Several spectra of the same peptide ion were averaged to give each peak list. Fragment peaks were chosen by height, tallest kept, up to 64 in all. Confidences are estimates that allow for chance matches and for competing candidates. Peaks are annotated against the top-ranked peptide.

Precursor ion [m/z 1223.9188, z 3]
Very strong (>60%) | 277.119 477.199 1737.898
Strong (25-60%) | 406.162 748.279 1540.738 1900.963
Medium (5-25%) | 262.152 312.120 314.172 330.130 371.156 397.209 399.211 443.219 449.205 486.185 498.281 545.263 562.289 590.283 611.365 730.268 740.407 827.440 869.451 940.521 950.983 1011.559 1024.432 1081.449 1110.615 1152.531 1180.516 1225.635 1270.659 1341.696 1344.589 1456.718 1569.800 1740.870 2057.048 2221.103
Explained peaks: 262.152 = y2+, 277.119 = b2+, 312.120 = EEA-H2O internal, 314.172 = EAI internal, 330.130 = EEA internal, 371.156 = PSAD internal, 397.209 = PAID internal, 399.211 = y3+, 406.162 = b3+, 443.219 = EEAI internal, 449.205 = a4+, 477.199 = b4+, 486.185 = PSADD internal, 498.281 = y4+, 562.289 = a5+, 590.283 = b5+, 611.365 = y5+, 740.407 = y6+, 827.440 = y7+, 869.451 = y16++, 940.521 = y8+, 950.983 = y17++, 1011.559 = y9+, 1270.659 = y11+, 1341.696 = y12+, 1456.718 = y13+, 1540.738 = y28++, 1569.800 = y14+, 1737.898 = y16+, 1900.963 = y17+, 2057.048 = y19+
Proposed peptides:
* FEEAIPSADDFDLYGVYPAIDAC[Carbamidomethyl]VALSELVHSR (confidence 0.99)
Calculated monoisotopic mass: 3668.7345 Da
Matched intensity: 82%
Cleavages seen: 19 of 32
Source protein: Uncharacterized protein YjaG (yjaG, P32680)
Order not shown by the fragments: F1-E2, P6-Y14, G15-V16, P18-A19, C23-V24, S32-R33

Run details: The sample under study is from Escherichia coli. MS2 fragmentation method: HCD.